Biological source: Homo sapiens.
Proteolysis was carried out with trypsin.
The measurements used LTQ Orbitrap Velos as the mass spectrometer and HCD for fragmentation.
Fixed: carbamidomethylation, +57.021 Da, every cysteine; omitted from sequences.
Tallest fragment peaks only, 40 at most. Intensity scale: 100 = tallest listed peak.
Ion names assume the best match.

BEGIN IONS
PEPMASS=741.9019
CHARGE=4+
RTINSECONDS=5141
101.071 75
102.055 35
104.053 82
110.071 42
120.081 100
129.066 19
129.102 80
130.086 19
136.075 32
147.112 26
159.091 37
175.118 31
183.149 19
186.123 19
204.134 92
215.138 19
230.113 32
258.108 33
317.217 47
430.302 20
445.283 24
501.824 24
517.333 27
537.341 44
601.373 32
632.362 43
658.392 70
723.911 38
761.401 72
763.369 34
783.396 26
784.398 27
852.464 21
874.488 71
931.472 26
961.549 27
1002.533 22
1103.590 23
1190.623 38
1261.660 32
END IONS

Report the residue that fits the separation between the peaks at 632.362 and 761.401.
Difference 129.039, in line with glutamate (E) (residue mass 129.043).

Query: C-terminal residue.
Lysine, i.e. K.

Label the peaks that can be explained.
mz,ion
147.112,y1
204.134,y2
317.217,y3
430.302,y4
517.333,y5
632.362,y6
761.401,y7
874.488,y8
1103.590,y10
1190.623,y11
1261.660,y12
445.283,b8^2
501.824,b9^2
537.341,b10^2
601.373,b11^2
658.392,b12^2
723.911,b13^2
852.464,b15^2
129.102,y1-18
130.086,y1-17
186.123,y2-18
215.138,int. LT
230.113,int. TQ
258.108,int. QE
101.071,imm Q
102.055,imm E
104.053,imm M
110.071,imm H

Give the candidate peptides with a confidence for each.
{"HKKLPLTALAQNMQEASTQLEDSLLGK": "very high"}

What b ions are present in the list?
b8, b9, b10, b11, b12, b13 and b15.

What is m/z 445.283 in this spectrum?
m/z 445.283 is assigned as b8^2, that is, the first 8 residues (HKKLPLTA), charge 2+.

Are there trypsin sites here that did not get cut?
2, C-terminal to K2 and K3.